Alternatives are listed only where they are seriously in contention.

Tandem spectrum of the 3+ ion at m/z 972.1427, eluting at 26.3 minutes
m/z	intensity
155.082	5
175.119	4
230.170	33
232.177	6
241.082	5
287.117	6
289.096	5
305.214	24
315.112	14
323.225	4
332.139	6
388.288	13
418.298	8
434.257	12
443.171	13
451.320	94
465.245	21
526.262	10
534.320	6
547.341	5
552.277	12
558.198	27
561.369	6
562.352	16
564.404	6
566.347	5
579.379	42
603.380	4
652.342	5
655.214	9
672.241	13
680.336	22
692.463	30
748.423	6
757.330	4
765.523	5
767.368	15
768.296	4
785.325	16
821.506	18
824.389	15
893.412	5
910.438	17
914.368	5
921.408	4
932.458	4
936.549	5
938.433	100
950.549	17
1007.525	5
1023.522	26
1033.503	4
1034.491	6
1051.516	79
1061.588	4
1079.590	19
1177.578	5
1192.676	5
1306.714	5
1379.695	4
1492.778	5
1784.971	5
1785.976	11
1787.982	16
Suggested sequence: [TMTpro]-C[Carbamidomethyl]SQSGNLPGC[Carbamidomethyl]QDNLEEELQK[TMTpro] (confidence 99%)
Mods: a TMTpro tag on the N-terminus, carbamidomethylation on C1, carbamidomethylation on C10 and a TMTpro tag on K20 | Calculated monoisotopic mass: 2913.4094 Da | Share of listed intensity explained: 74% | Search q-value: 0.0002 | Species: Mus musculus | Measured neutral mass: 2913.406 Da | Residues whose order the peaks leave open: P8-D12
Fragment matches: 938.433: b6 | 451.320: y1 | 1051.516: b7 | 579.379: y2 | 692.463: y3 | 558.198: int PGC[Carbamidomethyl]QD | 1023.522: a7 | 305.214: tag ion | 680.336: b3 | 465.245: b1 | 1079.590: y6 | 821.506: y4 | 950.549: y5 | 910.438: a6 | 562.352: y2-NH3 | 824.389: b5 | 767.368: b4 | 315.112: int PGC[Carbamidomethyl] | 672.241: int PGC[Carbamidomethyl]QDN | 443.171: int PGC[Carbamidomethyl]Q | 552.277: b2 | 561.369: y2-H2O | 1034.491: b7-NH3 | 1306.714: y8 | 289.096: int C[Carbamidomethyl]Q | 652.342: a3 | 1192.676: y7 | 155.082: int PG | 921.408: b6-NH3 | 1033.503: b7-H2O | 932.458: y13++ | 1061.588: y6-H2O

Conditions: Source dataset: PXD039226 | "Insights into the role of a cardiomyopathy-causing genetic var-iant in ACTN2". Sample source (organism): Mus musculus. Conditions of this sample: strain: C57BL/6J; material: embryonic heart ventricle; time: embryonic day 15.5; multiplexed genotypes: wild type and homozygous Actn2 p.Met228Thr (6 each). enzyme=trypsin. Instrument = Q Exactive HF.